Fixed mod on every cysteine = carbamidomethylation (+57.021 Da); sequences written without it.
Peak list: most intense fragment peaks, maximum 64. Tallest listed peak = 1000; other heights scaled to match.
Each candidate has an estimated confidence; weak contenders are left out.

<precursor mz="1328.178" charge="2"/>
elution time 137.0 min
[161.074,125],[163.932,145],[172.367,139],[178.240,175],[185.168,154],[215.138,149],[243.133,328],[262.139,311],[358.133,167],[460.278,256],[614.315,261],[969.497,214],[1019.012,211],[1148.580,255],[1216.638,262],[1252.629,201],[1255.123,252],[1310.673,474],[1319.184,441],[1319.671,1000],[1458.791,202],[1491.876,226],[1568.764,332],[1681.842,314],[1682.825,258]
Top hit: ELINNELSHFLEEIKEQEVVDK
Match confidence: 90%
Mods: none
Chemical formula: C117H187N29O41
Matched intensity: 63%
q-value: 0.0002
Organism: Homo sapiens
Peak assignments: 262.139: y2, 460.278: y4, 1216.638: y10, 243.133: b2, 1310.673: b11, 1568.764: b13, 1681.842: b14, 1255.123: b21^2, 215.138: a2, 1319.184: p-18^2, 1319.671: p-17^2, 358.133: NNE internal

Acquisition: This sample is of Homo sapiens origin. Sample details: material: retinal pigment epithelium, organelle-enriched fraction; clinical group: no AMD (Minnesota Grading System stage 1). Peptides were generated by digestion with trypsin. Spectra were acquired on Orbitrap Fusion Lumos.